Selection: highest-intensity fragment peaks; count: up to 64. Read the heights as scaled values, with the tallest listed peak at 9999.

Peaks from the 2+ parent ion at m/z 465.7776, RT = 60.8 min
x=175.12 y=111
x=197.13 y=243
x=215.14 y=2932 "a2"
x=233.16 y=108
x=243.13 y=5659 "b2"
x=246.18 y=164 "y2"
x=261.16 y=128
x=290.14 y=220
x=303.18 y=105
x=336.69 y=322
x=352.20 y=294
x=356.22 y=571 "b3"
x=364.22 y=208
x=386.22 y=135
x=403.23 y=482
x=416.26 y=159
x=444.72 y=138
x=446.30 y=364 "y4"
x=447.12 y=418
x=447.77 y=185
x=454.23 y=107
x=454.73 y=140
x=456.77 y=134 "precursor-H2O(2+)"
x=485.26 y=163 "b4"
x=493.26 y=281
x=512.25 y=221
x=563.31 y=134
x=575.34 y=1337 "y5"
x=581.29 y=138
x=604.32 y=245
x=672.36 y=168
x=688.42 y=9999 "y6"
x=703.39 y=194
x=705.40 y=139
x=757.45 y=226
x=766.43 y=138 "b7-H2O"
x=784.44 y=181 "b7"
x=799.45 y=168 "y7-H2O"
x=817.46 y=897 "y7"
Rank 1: IEIESIVK
Confidence: near certain
Molecular formula: C42H75N9O14 | Theoretical neutral mass: 929.5433 Da | Cleavages seen: 6 of 7 | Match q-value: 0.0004 | Measured neutral mass: 929.541 Da | Order taken from the database: S5-I6

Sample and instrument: Cleaved with trypsin. Measured on LTQ Orbitrap Velos (CID).